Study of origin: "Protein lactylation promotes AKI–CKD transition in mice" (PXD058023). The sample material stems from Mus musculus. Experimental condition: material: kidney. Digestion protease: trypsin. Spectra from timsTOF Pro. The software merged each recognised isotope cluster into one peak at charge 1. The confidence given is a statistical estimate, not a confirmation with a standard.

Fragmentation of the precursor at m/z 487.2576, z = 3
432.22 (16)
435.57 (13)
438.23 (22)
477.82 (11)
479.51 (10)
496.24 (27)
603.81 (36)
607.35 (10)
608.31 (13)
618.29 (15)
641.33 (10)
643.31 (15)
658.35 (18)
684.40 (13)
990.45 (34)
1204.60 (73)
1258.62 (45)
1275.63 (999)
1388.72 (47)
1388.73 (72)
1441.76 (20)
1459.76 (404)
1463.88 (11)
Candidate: ALAK(hib)DKEWQER (85%); else anything else (15%)
Theoretical neutral mass: 1458.7467 Da | Bonds covered: 8 of 10 | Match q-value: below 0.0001 | Protein: Protein NipSnap homolog 3B (Nipsnap3b, Q9CQE1) | Residues: 102-112 | Precursor neutral mass: 1458.751 Da | Order taken from the database: K6-E7, Q9-E10
Peak assignments:
- y3, 432.22
- y4, 618.29
- y6++, 438.23
- y7, 990.45
- y8, 1204.60
- y9, 1275.63
- y10, 1388.72
- b10++, 643.31
- y9-NH3, 1258.62
- precursor, 1459.76